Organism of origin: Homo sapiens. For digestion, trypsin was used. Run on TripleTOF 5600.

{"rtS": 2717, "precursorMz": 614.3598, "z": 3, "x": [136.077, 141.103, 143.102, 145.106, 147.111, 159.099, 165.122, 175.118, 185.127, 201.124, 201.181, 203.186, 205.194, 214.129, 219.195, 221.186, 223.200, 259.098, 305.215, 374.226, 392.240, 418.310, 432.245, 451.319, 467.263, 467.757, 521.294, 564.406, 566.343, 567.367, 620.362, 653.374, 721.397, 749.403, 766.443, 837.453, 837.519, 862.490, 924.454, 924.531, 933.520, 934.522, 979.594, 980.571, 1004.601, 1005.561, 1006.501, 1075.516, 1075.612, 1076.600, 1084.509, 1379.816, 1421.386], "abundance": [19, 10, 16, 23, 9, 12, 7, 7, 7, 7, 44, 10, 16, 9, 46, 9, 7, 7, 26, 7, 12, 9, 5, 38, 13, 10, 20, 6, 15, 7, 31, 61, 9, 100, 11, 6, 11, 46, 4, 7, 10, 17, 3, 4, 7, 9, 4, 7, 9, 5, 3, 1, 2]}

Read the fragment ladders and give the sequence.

Precursor at m/z 614.3598 and 3+, hence neutral mass 1840.058 Da.

y ions in order from the C-terminus, measured from water plus a proton (19.018):
y1 451.319: +432.301 = K(+304.21)
y2 566.343: +115.024 = D
y3 653.374: +87.031 = S
Gap between the last y ion and the whole peptide (MH+): 1187.69 = a gap (residues unknown)

Stepping through the b ions from the N-terminus, beginning from a proton (1.007):
b1 392.240: +391.233 = S with the terminal +304.21
b2 521.294: +129.054 = E
b3 620.362: +99.068 = V
b4 749.403: +129.041 = E
b5 862.490: +113.087 = L/I
b6 933.520: +71.030 = A
b8 1075.612: +142.092 = perhaps A + A

b 1075.612 plus y 653.374 differs from the neutral mass plus two protons by 113.09 = L/I

So far the sequence reads [iTRAQ8plex]-SEVELA{142.092}LSDK[iTRAQ8plex], with masses in place of the unread parts. Any L could be I.

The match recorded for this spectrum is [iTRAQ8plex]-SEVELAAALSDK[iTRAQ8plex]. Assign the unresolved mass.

AA weighs 142.074, for the gap of 142.092.
Peptide mass: 1840.040 Da (calculated).

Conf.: fairly confident
Peaks accounted for: y_1+ 451.32, y_2+ 566.34, y_3+ 653.37, b_1+ 392.24, b_2+ 521.29, b_3+ 620.36, b_4+ 749.40, b_5+ 862.49, b_6+ 933.52, b_8+ 1075.61, internal LS 201.12, cleaved tag 305.22